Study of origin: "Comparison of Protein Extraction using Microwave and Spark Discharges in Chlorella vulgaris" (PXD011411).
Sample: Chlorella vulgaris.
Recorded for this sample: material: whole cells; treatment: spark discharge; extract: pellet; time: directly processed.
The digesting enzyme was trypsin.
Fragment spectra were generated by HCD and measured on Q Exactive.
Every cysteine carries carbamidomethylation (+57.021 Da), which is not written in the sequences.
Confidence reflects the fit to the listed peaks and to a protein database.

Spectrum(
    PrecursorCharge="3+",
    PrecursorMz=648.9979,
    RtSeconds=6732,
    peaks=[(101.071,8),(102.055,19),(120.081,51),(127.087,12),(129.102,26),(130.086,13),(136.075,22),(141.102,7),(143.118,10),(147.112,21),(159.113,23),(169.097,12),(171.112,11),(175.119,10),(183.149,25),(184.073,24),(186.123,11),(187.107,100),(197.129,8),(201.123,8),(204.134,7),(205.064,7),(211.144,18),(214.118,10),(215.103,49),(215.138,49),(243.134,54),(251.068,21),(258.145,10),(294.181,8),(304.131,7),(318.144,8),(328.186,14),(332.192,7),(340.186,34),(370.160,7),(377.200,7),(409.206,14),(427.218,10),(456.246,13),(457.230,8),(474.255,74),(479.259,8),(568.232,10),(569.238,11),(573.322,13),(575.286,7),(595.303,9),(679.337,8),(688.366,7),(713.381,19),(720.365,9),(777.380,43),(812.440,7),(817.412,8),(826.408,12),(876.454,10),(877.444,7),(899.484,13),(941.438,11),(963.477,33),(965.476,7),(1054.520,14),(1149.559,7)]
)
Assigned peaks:
- 147.112: y1
- 377.200: y3
- 474.255: y4
- 573.322: y5
- 720.365: y6
- 777.380: y7
- 876.454: y8
- 963.477: y9
- 575.286: y11^2
- 215.103: b2
- 328.186: b3
- 457.230: b4
- 129.102: y1-H2O
- 130.086: y1-NH3
- 258.145: y2-H2O
- 456.246: y4-H2O
- 713.381: y7-CH4SO
- 899.484: y9-CH4SO
- 187.107: a2
- 304.131: int. VGM(+15.99)
- 340.186: int. IEP
- 427.218: int. PLES
- 102.055: imm. E
Peptide: DVIEPLESVSVGM(+15.99)VPTEK
Reliability: 0.99
Could also be: n/a
Chemical formula: C84H141N19O31S; Error: -2.2 ppm; Cleavages seen: 12 of 17; Protein's organism: Chlorella vulgaris; Measured neutral mass: 1943.972 Da; Residues whose order the peaks leave open: D1-V2, P5-E7, S8-V9, T16-E17
Likely co-fragmented peptide: LELDFAEFQGK, charge 2, m/z 648.82; its peaks: y2 204.134, b2 243.134, y3 332.192, y4 479.259, y6 679.337, y7 826.408, y8 941.438, y9 1054.520